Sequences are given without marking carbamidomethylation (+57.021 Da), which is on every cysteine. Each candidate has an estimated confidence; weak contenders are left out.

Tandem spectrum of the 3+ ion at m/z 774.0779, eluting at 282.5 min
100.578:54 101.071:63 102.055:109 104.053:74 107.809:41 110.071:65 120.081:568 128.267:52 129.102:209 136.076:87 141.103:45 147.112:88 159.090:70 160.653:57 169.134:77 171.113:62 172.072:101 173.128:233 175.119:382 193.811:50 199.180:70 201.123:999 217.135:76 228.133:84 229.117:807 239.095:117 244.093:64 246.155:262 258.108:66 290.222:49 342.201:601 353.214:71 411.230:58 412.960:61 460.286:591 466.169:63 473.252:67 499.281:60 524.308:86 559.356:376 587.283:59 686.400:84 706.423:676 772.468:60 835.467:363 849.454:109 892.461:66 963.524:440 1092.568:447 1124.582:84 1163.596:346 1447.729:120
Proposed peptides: {"DILMSLTVGNLAEQEFVTIAR": 0.99}
Mods: none | Chemical formula: C102H170N26O33S | Calculated monoisotopic mass: 2319.2144 Da | Error: -1.1 ppm | Protein match: EF-hand domain-containing family member C2 (EFHC2, Q5JST6) | Measured neutral mass: 2319.212 Da
Annotated peaks: 101.071 is Q immonium | 102.055 is E immonium | 104.053 is M immonium | 120.081 is F immonium | 172.072 is int. GN | 175.119 is y1 | 201.123 is a2 | 228.133 is int. NL | 229.117 is b2 | 246.155 is y2 | 258.108 is int. EQ | 342.201 is b3 | 460.286 is y4 | 559.356 is y5 | 706.423 is y6 | 835.467 is y7 | 963.524 is y8 | 1092.568 is y9 | 1163.596 is y10 | 1447.729 is y13

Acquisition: The sample under study is from Homo sapiens. Experimental condition: material: ejaculated spermatozoa. Digest: trypsin. Fragmentation was carried out by HCD.